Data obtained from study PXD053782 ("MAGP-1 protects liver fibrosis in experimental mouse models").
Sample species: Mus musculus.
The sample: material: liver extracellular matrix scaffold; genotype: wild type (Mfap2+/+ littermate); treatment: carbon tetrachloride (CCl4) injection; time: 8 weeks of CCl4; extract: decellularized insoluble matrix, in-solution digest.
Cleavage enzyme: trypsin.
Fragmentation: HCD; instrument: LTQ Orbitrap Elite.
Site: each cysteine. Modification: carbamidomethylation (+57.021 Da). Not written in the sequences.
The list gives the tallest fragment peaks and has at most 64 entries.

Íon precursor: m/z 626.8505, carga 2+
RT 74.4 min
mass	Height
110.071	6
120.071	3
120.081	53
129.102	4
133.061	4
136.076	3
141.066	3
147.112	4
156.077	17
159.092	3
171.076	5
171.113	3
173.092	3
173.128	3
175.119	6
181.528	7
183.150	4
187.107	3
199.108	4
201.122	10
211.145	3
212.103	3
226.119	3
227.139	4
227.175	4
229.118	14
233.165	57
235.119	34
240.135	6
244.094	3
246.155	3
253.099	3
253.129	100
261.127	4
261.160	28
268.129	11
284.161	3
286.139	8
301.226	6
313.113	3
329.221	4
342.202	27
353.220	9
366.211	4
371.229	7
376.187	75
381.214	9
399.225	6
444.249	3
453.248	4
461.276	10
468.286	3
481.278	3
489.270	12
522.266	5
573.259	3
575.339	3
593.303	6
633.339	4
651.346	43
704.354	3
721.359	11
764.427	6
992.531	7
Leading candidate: FIDLLPTSLPH
Match confidence: 99%
Modified residues: none
Molecular formula: C60H93N13O16
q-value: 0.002
Species: Mus musculus
Precursor neutral mass: 1251.686 Da
Residues the ladder does not order: F1-I2, P6-T7
Marked peaks:
110.07  imm(H)
120.08  imm(F)
156.08  y_1
171.11  PT-CO internal
173.13  SL-CO internal
183.15  LP-CO internal
199.11  PT internal
201.12  SL internal
211.15  LP internal
227.18  LL internal
229.12  ID internal
233.17  a_2
235.12  y_2-H2O
253.13  y_2
261.16  b_2
268.13  PTS-H2O internal
286.14  PTS internal
342.20  IDL internal
366.21  y_3
376.19  b_3
399.23  LPTS internal
453.25  y_4
461.28  a_4
489.27  b_4
633.34  y_6-H2O
651.35  y_6
764.43  y_7
992.53  y_9